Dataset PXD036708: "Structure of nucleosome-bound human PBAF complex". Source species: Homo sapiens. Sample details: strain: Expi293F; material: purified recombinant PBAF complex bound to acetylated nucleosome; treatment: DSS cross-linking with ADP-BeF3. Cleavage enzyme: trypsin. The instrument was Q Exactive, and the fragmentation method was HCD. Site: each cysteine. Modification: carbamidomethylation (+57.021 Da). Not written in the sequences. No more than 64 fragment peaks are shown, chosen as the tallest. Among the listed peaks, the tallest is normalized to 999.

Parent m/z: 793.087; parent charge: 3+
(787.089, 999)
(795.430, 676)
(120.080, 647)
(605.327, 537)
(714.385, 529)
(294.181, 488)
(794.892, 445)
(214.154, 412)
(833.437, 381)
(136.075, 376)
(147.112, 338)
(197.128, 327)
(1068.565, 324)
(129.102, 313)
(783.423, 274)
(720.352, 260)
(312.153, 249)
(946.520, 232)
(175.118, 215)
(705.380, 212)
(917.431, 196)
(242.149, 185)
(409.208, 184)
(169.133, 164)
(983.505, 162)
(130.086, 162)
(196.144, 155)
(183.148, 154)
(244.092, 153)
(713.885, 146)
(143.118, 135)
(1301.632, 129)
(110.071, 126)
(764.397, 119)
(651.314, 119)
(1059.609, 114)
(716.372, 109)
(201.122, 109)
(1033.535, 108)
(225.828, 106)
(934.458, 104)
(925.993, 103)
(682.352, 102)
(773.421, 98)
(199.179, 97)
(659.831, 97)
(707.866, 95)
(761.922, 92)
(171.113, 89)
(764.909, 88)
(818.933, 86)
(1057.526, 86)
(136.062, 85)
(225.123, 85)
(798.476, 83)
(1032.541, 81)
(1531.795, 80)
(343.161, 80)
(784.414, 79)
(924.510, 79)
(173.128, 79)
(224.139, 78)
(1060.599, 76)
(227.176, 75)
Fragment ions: nothing assigned
First choice: not identified
Precursor neutral mass: 2376.239 Da